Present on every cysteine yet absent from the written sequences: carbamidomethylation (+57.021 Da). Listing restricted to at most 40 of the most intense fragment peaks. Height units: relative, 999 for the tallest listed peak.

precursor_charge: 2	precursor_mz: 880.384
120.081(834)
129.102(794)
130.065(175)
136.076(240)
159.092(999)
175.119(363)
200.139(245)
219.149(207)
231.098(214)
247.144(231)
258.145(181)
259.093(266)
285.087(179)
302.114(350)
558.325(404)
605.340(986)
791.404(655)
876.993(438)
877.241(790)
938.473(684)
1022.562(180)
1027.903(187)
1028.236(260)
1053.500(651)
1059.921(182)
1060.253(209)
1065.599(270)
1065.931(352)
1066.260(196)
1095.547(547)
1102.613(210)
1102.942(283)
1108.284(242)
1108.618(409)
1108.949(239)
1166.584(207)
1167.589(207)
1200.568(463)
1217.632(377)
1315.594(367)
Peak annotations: 159.092 (imm. W) | 605.340 (y5) | 120.081 (imm. F) | 938.473 (y8) | 791.404 (y7) | 1053.500 (y9) | 1200.568 (y10) | 1315.594 (y11) | 175.119 (y1) | 302.114 (int(WD)) | 259.093 (b2) | 136.076 (imm. Y) | 231.098 (a2)
Peptide call: EEWDFDFGEPYGLR [near certain]
Calculated monoisotopic mass: 1758.7526 Da; Share of listed intensity explained: 46%; Backbone bonds with an ion: 8 of 13; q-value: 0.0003

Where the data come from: Peptides were generated by digestion with trypsin. The spectra come from Orbitrap Exploris 480, and fragmentation was by HCD.